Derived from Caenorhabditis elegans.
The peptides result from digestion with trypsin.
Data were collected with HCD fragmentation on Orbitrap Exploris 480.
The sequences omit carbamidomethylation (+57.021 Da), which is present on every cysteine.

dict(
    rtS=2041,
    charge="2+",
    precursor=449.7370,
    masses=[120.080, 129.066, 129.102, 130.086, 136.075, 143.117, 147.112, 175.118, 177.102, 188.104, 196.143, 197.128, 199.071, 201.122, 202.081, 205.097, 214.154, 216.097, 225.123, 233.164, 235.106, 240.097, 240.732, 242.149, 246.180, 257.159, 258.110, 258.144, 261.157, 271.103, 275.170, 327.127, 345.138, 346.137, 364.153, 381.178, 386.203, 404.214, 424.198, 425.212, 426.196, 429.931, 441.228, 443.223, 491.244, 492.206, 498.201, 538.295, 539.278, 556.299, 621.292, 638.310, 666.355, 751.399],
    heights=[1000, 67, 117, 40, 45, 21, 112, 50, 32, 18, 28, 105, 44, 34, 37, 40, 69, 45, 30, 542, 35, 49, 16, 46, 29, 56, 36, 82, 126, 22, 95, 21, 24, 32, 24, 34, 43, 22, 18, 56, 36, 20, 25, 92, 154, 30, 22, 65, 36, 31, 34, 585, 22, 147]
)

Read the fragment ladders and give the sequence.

Taking the precursor at m/z 449.7370 with its charge of 2+, we get a neutral mass of 897.459 Da.

y series from the C-terminal end, starting value H2O + H+ (19.018):
y1 147.112: +128.094 = K
y2 275.170: +128.058 = Q
y3 404.214: +129.044 = E
y4 491.244: +87.030 = S
y5 638.310: +147.066 = F
y6 751.399: +113.089 = L/I
Last y ion to MH+: 147.07 = F

We match the spectrum to FLFSEQK, calculated mass 897.460 Da. The mass differences alone cannot distinguish L from I.

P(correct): 0.99
Explained peaks:
  147.11 y1
  275.17 y2
  404.21 y3
  491.24 y4
  638.31 y5
  751.40 y6
  261.16 b2
  129.10 y1-H2O
  130.09 y1-NH3
  257.16 y2-H2O
  258.14 y2-NH3
  386.20 y3-H2O
  621.29 y5-NH3
  233.16 a2
  235.11 FS internal
  240.10 EQ-H2O internal
  258.11 EQ internal
  327.13 SEQ-H2O internal
  345.14 SEQ internal
  492.21 FSEQ internal
  120.08 F immonium